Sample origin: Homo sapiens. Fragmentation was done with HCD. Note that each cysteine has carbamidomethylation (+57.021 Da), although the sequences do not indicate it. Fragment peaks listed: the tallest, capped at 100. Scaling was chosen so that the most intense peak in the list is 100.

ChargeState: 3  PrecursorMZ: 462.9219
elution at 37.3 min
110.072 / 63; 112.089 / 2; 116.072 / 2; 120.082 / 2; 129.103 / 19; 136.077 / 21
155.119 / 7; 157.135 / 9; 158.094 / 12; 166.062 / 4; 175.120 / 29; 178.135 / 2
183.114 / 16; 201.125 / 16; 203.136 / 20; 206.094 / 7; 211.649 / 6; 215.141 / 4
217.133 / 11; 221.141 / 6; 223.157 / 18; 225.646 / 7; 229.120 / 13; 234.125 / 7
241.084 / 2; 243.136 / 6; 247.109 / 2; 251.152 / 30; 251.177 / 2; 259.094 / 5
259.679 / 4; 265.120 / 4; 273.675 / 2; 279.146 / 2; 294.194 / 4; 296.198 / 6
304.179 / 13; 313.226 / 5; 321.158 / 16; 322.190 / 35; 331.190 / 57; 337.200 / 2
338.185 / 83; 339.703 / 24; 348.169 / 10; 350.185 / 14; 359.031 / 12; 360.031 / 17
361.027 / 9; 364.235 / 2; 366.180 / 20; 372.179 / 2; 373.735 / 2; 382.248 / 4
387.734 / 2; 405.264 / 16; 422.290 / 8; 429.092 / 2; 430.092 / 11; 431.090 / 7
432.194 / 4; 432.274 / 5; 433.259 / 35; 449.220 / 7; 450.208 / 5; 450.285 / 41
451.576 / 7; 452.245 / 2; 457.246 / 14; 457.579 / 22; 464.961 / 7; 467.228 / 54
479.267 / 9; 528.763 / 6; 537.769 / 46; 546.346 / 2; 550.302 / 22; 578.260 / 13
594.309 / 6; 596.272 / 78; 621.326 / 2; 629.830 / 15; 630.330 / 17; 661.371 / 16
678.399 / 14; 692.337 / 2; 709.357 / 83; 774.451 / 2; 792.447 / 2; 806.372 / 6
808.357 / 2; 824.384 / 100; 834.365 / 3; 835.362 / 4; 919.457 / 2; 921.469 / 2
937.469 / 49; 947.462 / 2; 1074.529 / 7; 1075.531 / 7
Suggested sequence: KAIHLDLEEYR
How sure: 0.99
Not ruled out: none close
Modifications: none; Elemental formula: C62H99N17O19; Matched intensity: 80%; Taxon: Homo sapiens
Annotated peaks: {"imm. H": 110.072, "imm. R-NH3": 112.089, "imm. Y": 136.077, "y1-NH3": 158.094, "y1": 175.120, "b2-NH3": 183.114, "int(LD-CO)": 201.125, "int(LE-CO)": 215.141, "b4-NH3 2+": 217.133, "int(IH-CO)": 223.157, "b4 2+": 225.646, "int(LD)": 229.120, "int(EE-H2O)": 241.084, "int(LE)": 243.136, "int(IH)": 251.152, "int(EE)": 259.094, "b5-NH3 2+": 273.675, "b3-NH3": 296.198, "b3": 313.226, "y2-NH3": 321.158, "int(AIH)": 322.190, "b6-NH3 2+": 331.190, "y2": 338.185, "b6 2+": 339.703, "int(IHL)": 364.235, "int(HLD)": 366.180, "int(LEE)": 372.179, "b7-NH3 2+": 387.734, "a4": 422.290, "b4-H2O": 432.274, "b4-NH3": 433.259, "y3-H2O": 449.220, "b4": 450.285, "parent-NH3 3+": 457.246, "parent-NH3 3+ 13C": 457.579, "y3": 467.228, "int(IHLD)": 479.267, "y8-H2O 2+": 528.763, "y8 2+": 537.769, "b5-NH3": 546.346, "y4-H2O": 578.260, "y9 2+": 594.309, "y4": 596.272, "y10 2+": 629.830, "y10 2+ 13C": 630.330, "b6-NH3": 661.371, "b6": 678.399, "y5-NH3": 692.337, "y5": 709.357, "b7-NH3": 774.451, "y6-H2O": 806.372, "y6": 824.384, "y7-H2O": 919.457, "y7": 937.469, "y8": 1074.529, "y8 13C": 1075.531}